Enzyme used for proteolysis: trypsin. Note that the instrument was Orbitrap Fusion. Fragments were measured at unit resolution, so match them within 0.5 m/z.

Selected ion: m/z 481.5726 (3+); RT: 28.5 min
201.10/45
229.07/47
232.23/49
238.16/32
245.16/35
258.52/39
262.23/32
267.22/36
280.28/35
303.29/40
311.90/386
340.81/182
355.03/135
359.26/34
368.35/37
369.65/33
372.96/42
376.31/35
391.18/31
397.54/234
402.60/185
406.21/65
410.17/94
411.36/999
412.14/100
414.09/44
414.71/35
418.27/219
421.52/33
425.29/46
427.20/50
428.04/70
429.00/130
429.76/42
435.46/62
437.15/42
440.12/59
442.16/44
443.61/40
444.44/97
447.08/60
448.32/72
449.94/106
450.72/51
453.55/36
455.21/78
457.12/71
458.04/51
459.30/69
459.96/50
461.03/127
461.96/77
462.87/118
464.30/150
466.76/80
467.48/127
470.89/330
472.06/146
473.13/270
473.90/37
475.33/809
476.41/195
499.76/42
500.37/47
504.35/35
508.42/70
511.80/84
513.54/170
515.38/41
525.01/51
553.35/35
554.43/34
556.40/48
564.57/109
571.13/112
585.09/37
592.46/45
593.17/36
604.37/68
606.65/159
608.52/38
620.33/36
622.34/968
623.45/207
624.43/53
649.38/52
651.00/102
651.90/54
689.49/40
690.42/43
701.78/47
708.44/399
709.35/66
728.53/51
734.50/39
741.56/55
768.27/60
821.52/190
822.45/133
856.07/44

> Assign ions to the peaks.
* 232.23 = y2 +GR
* 303.29 = y3 +A
* 418.27 = y4 +D
* 475.33 = y5 +G
* 622.34 = y6 +F
* 311.90 = y6^2+
* 708.44 = b6
* 355.03 = b6^2+
* 821.52 = b7 +L
* 411.36 = b7^2+
* 513.54 = b9^2+ +FG
* 571.13 = b10^2+ +D
* 606.65 = b11^2+ +A
* 476.41 = y5 iso1
* 623.45 = y6 iso1
* 709.35 = b6 iso1

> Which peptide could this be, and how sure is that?
DIEHNVLFGDAGR (high, 99%)

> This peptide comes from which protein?
Stage 0 sporulation protein A homolog (PTZ04_00150, A0ABT5UL79), residues 655 to 667 (shared; other genes: 1).

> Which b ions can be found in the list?
b6, b7, b9, b10 and b11.